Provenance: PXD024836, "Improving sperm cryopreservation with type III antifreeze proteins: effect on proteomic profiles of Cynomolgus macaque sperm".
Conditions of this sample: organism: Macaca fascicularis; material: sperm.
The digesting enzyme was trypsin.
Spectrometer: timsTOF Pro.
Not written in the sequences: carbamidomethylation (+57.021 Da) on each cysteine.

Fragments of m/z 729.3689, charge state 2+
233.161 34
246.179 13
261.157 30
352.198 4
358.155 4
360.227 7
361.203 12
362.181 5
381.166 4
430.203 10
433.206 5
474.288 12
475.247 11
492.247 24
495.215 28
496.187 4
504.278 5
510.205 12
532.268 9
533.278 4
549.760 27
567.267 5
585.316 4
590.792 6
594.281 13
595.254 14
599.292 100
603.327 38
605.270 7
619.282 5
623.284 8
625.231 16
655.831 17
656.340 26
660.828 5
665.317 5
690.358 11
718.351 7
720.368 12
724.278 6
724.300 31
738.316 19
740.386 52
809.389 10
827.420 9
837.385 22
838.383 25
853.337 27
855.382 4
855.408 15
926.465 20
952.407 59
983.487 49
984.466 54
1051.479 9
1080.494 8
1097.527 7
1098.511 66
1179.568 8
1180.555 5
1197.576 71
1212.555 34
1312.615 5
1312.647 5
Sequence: FIVDGWHEIDVK, confident
Modifications: none; Elemental formula: C69H100N16O19; Monoisotopic mass: 1456.7351 Da; Share of listed intensity explained: 67%; Cleavages seen: 10 of 11; Observed mass: 1456.723 Da; Order not shown by the fragments: V11-K12
Interpreted peaks:
233.161 34 a2
246.179 13 y2
261.157 30 b2
352.198 4 n/a
358.155 4 internal EID
360.227 7 b3
361.203 12 y3
362.181 5 y6-NH3^2+
381.166 4 internal GWH
430.203 10 n/a
433.206 5 n/a
474.288 12 y4
475.247 11 b4
492.247 24 y8^2+
495.215 28 internal HEID
496.187 4 internal DGWH
504.278 5 a5
510.205 12 internal GWHE
532.268 9 b5
533.278 4 n/a
549.760 27 y9^2+
567.267 5 n/a
585.316 4 y5-H2O
590.792 6 n/a
594.281 13 n/a
595.254 14 n/a
599.292 100 y10^2+
603.327 38 y5
605.270 7 n/a
619.282 5 n/a
623.284 8 n/a
625.231 16 n/a
655.831 17 y11^2+
656.340 26 n/a
660.828 5 n/a
665.317 5 n/a
690.358 11 a6
718.351 7 b6
720.368 12 precursor-H2O^2+
724.278 6 n/a
724.300 31 n/a
738.316 19 n/a
740.386 52 y6
809.389 10 n/a
827.420 9 n/a
837.385 22 b7-H2O
838.383 25 n/a
853.337 27 n/a
855.382 4 n/a
855.408 15 b7
926.465 20 y7
952.407 59 n/a
983.487 49 y8
984.466 54 n/a
1051.479 9 n/a
1080.494 8 y9-H2O
1097.527 7 b9
1098.511 66 y9
1179.568 8 y10-H2O
1180.555 5 y10-NH3
1197.576 71 y10
1212.555 34 b10
1312.615 5 n/a
1312.647 5 n/a